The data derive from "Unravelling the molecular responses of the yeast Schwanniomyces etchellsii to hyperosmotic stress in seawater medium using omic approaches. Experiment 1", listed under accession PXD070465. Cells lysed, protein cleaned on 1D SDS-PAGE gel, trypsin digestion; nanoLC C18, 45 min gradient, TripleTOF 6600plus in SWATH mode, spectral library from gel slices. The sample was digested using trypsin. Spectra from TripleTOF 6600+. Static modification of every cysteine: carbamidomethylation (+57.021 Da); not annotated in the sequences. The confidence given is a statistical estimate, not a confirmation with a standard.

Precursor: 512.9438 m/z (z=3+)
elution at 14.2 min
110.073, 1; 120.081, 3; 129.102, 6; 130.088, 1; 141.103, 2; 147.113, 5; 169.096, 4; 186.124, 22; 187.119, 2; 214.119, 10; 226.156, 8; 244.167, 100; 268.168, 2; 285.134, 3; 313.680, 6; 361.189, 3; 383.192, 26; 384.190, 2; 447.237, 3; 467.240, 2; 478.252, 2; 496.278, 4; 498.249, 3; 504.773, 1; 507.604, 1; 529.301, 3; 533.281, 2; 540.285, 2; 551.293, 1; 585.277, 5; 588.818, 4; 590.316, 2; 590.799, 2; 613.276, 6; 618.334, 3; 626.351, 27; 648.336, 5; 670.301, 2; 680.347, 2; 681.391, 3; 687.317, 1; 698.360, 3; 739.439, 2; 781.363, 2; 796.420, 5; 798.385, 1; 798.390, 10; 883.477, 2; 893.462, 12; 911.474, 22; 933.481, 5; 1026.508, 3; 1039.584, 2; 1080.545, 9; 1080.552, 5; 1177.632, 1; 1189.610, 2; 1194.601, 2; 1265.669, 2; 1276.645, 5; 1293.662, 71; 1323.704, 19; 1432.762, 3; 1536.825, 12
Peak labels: y1 147.113 | y2 244.167 | y5 529.301 | y6 626.351 | y6++ 313.680 | y7 739.439 | y10 1039.584 | y11++ 588.818 | y12 1323.704 | b2 214.119 | b3 361.189 | b4 498.249 | b5 613.276 | b6 670.301 | b7 798.390 | b8 911.474 | b9++ 504.773 | b10++ 540.285 | b12 1293.662 | y1-H2O 129.102 | y1-NH3 130.088 | y2-H2O 226.156 | b7-NH3 781.363 | b8-H2O 893.462 | b8-H2O++ 447.237 | b12-NH3 1276.645 | a2 186.124 | a5 585.277 | a8 883.477 | a12 1265.669 | precursor 1536.825 | internal-PA-CO 141.103 | internal-PA 169.096 | internal-PAV 268.168 | internal-FH 285.134 | internal-PAVD 383.192 | Imm-H 110.073 | Imm-F 120.081
Rank 1: NVFHDGKLPAVDPK
Certainty: confident, 99%
Next best: none
Theoretical neutral mass: 1535.8096 Da
Bonds covered: 11 of 13
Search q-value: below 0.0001
Order not shown by the fragments: N1-V2, V11-D12